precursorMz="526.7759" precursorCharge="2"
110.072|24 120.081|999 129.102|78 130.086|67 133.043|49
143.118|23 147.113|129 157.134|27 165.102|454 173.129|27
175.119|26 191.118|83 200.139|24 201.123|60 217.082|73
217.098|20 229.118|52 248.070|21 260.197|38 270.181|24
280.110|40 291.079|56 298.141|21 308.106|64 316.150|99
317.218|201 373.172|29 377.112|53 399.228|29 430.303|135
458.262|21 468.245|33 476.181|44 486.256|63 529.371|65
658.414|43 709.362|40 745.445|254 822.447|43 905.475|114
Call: FC(+57.02)SEVIGIK (secure)
Calculated mass: 1051.5372 Da
Bond coverage: 8 of 8
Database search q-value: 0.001
Neutral mass: 1051.537 Da
Ions assigned:
110.072|24[?] 120.081|999[F immonium] 129.102|78[y1-H2O] 130.086|67[y1-NH3] 133.043|49[C(cam) immonium]
143.118|23[?] 147.113|129[y1] 157.134|27[?] 165.102|454[?] 173.129|27[?]
175.119|26[?] 191.118|83[?] 200.139|24[?] 201.123|60[int EV-CO] 217.082|73[int SE]
217.098|20[?] 229.118|52[int EV] 248.070|21[int C(+57.02)S] 260.197|38[y2] 270.181|24[int VIG]
280.110|40[a2] 291.079|56[?] 298.141|21[int SEV-H2O] 308.106|64[b2] 316.150|99[int SEV]
317.218|201[y3] 373.172|29[?] 377.112|53[int C(+57.02)SE] 399.228|29[?] 430.303|135[y4]
458.262|21[?] 468.245|33[?] 476.181|44[int C(+57.02)SEV] 486.256|63[?] 529.371|65[y5]
658.414|43[y6] 709.362|40[?] 745.445|254[y7] 822.447|43[?] 905.475|114[y8]

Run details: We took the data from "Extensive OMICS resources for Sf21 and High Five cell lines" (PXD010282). Species in the dataset: Spodoptera frugiperda and Trichoplusia ni. Recorded for this sample: strain: Sf21; material: cells; extract: tryptic peptides, high pH reversed-phase prefractionated; method: MaxQuant Andromeda peak list, HCD FTMS. Proteins were cut into peptides with trypsin. Note that fragments of known charge are reported as if singly charged.